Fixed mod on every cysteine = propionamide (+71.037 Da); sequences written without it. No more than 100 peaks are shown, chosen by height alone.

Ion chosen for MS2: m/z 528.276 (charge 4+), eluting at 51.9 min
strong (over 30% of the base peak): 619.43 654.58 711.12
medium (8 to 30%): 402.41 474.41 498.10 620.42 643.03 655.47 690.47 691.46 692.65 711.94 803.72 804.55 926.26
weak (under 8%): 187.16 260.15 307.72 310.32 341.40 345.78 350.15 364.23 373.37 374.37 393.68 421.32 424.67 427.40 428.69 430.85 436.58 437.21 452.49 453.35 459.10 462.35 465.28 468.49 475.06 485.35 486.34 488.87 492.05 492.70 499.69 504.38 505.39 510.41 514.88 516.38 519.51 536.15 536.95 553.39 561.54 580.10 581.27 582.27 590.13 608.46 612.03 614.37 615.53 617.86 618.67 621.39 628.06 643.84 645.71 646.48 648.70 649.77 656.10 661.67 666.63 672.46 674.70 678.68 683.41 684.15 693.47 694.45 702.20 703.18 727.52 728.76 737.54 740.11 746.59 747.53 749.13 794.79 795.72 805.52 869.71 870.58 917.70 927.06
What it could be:
  KIAGDELEHQGELADMIIK 0.99
Modified residues: none
Theoretical neutral mass: 2109.0776 Da
Share of listed intensity explained: 70%
Bonds covered: 7 of 18
Observed mass: 2109.075 Da
Residues whose order the peaks leave open: K1-E6, E8-E12, I17-K19
Ion assignments: y6²⁺ 345.78, b7²⁺ 364.23, y3 373.37, y3 isotope 374.37, y7²⁺ 402.41, b13³⁺ 474.41, b14³⁺ 498.10, y4 504.38, y4 isotope 505.39, b6 614.37, b6 isotope 615.53, y5 619.43, y5 isotope 620.42, b12²⁺ 654.58, y6 690.47, y6 isotope 691.46, y12²⁺ 692.65, b13²⁺ 711.12, b14²⁺ 746.59, y13²⁺ 749.13, y7 or b15²⁺ 803.72, b16²⁺ 869.71, b17²⁺ or y17-H2O²⁺ 926.26

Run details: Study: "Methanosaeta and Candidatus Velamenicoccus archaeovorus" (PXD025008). The protease here was trypsin. Acquired on LTQ Orbitrap Velos with CID. The fragment scans are low resolution (about ±0.5 m/z).